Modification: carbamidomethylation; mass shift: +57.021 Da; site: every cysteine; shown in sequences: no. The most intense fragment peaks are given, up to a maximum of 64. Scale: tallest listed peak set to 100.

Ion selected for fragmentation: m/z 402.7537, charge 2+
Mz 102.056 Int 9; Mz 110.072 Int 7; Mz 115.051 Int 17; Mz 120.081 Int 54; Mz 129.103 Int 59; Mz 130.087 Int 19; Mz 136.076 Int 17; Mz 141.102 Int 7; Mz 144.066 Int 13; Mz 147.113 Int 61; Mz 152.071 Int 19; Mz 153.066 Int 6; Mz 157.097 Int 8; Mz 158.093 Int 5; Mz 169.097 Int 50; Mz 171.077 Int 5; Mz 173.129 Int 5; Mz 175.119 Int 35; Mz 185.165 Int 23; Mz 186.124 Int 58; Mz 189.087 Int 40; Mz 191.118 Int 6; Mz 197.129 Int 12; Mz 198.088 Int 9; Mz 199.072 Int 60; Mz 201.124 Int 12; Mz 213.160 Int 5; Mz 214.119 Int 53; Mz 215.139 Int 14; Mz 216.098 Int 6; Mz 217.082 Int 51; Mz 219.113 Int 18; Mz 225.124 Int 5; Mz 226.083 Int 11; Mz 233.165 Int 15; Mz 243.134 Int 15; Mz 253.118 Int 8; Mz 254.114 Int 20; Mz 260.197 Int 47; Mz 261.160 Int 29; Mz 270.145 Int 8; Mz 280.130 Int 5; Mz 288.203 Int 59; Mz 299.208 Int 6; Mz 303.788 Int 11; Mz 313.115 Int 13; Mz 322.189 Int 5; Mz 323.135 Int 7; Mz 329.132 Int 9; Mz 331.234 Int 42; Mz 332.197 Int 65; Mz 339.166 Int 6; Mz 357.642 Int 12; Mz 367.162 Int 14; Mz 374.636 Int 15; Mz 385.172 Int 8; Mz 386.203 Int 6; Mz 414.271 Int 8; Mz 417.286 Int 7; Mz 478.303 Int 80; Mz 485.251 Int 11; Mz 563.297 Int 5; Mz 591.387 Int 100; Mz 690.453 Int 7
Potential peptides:
1. GGVLFALK 0.99
PTMs: none
Monoisotopic mass: 803.4905 Da
Error: +2.9 ppm
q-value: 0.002
From protein: Stress-induced-phosphoprotein 1 (LOC116296946, A0A6P8I070)
Observed mass: 803.493 Da
Order not fixed by the main ion series: none
Annotation: 147.113 = y1 | 260.197 = y2 | 331.234 = y3 | 478.303 = y4 | 591.387 = y5 | 690.453 = y6 | 115.051 = b2 | 214.119 = b3 | 129.103 = y1-H2O | 130.087 = y1-NH3 | 186.124 = a3 | 332.197 = internal LFA | 120.081 = immonium F

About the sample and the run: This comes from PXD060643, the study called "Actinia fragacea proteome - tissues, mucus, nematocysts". The biological material was derived from Actinia fragacea. Peptides were generated by digestion with trypsin. Instrument: Q Exactive HF, HCD.